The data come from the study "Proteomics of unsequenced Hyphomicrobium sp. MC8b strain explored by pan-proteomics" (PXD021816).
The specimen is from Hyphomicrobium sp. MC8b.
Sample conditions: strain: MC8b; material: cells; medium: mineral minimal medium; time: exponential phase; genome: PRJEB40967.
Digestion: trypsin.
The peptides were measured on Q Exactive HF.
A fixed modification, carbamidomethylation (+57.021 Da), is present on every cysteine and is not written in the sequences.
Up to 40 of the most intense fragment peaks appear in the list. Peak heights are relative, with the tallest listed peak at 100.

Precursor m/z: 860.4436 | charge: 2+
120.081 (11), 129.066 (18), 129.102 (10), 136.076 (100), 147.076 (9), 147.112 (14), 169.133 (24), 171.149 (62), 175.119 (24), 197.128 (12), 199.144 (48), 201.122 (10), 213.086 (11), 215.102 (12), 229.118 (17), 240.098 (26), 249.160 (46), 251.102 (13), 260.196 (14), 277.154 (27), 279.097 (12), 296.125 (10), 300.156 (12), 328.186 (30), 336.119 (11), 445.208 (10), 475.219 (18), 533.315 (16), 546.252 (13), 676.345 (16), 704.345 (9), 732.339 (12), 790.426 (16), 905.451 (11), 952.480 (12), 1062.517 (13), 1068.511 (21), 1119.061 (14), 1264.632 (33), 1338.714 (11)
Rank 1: no peptide assigned